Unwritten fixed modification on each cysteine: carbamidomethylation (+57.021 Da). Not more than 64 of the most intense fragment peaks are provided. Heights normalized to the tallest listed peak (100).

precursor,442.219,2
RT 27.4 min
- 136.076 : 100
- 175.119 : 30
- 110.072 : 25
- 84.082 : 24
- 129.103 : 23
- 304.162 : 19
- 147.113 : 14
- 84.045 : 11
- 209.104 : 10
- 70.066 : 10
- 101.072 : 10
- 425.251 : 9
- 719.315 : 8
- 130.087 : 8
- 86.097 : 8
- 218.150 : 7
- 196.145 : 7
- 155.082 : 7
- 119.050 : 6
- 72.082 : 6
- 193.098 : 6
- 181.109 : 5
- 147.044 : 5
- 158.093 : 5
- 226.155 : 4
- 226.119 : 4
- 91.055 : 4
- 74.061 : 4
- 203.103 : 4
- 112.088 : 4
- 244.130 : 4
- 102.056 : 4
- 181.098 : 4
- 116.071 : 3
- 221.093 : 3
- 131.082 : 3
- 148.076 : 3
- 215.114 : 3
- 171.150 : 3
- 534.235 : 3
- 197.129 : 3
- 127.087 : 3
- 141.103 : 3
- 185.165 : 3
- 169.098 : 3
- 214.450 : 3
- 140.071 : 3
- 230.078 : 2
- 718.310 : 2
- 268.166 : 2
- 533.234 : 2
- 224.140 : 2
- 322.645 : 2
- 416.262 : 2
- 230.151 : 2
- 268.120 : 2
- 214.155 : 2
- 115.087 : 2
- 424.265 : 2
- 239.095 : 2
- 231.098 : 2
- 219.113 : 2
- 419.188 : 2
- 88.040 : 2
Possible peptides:
1. HALDNDAK (0.99)
Molecular formula: C36H58N12O14 | Calculated mass: 882.4195 Da | Matched intensity: 29% | Backbone bonds with an ion: 4 of 7 | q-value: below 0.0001 | Measured neutral mass: 882.423 Da | Stretches of unproven order: H1-A2, L3-D4, N5-D6
Fragment matches:
- 84.082: Imm-K-NH3
- 86.097: Imm-L/I
- 88.040: Imm-D
- 110.072: Imm-H
- 129.103: y1-H2O
- 130.087: y1-NH3
- 147.113: y1
- 181.109: a2
- 209.104: b2
- 218.150: y2
- 219.113: b4++
- 534.235: b5-NH3
- 719.315: b7-H2O

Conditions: Origin (species): Staphylococcus aureus. Recorded for this sample: strain: SA191REV (sequence type 239); material: cells; medium: LB. Digestion of the proteins employed trypsin. What were the spectra measured on? Q Exactive HF.